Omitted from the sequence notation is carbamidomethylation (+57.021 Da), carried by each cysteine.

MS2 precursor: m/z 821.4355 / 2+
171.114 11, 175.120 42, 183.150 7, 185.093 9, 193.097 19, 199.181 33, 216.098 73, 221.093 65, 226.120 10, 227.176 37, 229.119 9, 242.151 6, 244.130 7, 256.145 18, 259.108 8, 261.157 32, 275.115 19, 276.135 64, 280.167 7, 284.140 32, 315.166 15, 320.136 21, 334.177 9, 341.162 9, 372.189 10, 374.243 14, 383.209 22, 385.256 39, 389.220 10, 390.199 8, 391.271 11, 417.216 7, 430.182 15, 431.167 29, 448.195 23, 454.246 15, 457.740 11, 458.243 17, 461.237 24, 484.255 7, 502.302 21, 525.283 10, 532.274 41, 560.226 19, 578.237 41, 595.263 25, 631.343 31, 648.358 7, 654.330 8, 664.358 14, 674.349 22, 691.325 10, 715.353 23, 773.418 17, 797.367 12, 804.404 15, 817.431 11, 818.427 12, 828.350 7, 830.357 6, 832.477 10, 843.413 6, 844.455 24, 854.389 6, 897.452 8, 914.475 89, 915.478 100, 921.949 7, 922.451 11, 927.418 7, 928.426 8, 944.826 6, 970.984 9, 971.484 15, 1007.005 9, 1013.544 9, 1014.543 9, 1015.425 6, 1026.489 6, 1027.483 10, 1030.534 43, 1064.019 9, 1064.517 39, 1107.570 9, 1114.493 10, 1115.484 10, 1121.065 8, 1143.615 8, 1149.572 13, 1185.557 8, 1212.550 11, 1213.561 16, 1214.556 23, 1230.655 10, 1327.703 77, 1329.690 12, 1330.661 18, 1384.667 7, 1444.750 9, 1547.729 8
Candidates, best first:
#1 TNVPSIWAVGDVIDR | 0.99
PTMs: none; Formula: C73H116N20O23; Theoretical neutral mass: 1640.8522 Da; Cleavages seen: 10 of 14; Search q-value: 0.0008; Source protein: glutathione-disulfide reductase (CHLRE_09g396252v5, A0A2K3DEK4); Position in protein: 350-364; Protein's organism: Chlamydomonas reinhardtii; Precursor neutral mass: 1640.856 Da
What each peak is:
m/z 175.120: y1
m/z 216.098: b2
m/z 315.166: b3
m/z 502.302: y4
m/z 664.358: y12(2+)
m/z 674.349: y6
m/z 773.418: y7
m/z 844.455: y8
m/z 1030.534: y9
m/z 1143.615: y10
m/z 1230.655: y11
m/z 1327.703: y12
Likely also present: YGLNAVCTHLGCVVPWVAAENK, 3+, precursor 820.07. Ions: b2 221.093, y2 261.157, b3 334.177, y3 390.199, y4 461.237, y5 532.274, y6 631.343, y8 914.475, y9 1013.544

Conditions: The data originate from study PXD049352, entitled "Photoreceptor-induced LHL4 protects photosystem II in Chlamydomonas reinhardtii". Sample from Chlamydomonas reinhardtii. Proteins were cut into peptides with trypsin. Recorded on Orbitrap Exploris 480.